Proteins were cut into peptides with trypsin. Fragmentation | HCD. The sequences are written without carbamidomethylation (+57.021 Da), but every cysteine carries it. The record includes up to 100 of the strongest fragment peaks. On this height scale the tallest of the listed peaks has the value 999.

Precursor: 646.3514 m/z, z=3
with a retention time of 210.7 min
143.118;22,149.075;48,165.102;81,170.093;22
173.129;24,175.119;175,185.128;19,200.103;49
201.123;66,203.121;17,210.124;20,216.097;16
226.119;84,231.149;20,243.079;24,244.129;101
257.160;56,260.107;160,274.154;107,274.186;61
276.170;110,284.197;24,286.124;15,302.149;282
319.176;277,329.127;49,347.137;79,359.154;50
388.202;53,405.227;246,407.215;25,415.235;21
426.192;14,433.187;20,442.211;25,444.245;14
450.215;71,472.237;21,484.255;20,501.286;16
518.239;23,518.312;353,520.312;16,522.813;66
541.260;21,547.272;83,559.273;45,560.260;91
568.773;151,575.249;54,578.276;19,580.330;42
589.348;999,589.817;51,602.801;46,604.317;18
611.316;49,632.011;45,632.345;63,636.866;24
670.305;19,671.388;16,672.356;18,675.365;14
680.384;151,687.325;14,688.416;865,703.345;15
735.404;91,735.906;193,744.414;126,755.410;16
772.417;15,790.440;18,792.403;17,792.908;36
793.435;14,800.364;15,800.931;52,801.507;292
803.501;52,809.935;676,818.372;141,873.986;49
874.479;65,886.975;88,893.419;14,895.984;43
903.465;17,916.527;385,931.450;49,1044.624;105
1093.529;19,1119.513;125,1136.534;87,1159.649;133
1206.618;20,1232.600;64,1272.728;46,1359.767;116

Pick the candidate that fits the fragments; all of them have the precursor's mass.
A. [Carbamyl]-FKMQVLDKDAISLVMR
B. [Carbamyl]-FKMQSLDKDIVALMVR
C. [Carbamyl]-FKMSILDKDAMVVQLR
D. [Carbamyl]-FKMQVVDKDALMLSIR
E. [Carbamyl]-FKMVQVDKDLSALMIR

Answer: B
Matches among the b and y ions: 13 for A, 26 for B, 6 for C, 9 for D and 7 for E.

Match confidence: very strong
Peak identities: [(589.348, "y5"), (688.416, "y6"), (809.935, "y14++"), (916.527, "y8"), (518.312, "y4"), (801.507, "y7"), (302.149, "b2-NH3"), (319.176, "b2"), (405.227, "y3"), (735.906, "y13-NH3++"), (175.119, "y1"), (260.107, "internal MQ"), (680.384, "y12++"), (568.773, "b9++"), (1159.649, "y10"), (744.414, "y13++"), (1119.513, "b9-NH3"), (1359.767, "y12"), (1044.624, "y9"), (244.129, "internal DK"), (735.404, "y13-H2O++"), (560.260, "b4-H2O"), (1136.534, "b9"), (347.137, "internal MQS"), (450.215, "b3"), (522.813, "y9++"), (201.123, "internal SL"), (1232.600, "b10-NH3"), (274.186, "y2"), (257.160, "y2-NH3"), (388.202, "y3-NH3"), (800.931, "y14-H2O++"), (359.154, "internal DKD"), (873.986, "y15++"), (329.127, "internal MQS-H2O"), (1272.728, "y11"), (580.330, "y10++"), (173.129, "internal SL-CO"), (636.866, "y11++"), (284.197, "internal IVA"), (472.237, "internal LDKD"), (415.235, "internal VALM"), (433.187, "b3-NH3"), (185.128, "internal AL"), (578.276, "b4"), (203.121, "y3++"), (216.097, "internal QS"), (671.388, "y6-NH3"), (501.286, "y4-NH3"), (893.419, "b7"), (444.245, "internal SLDK")]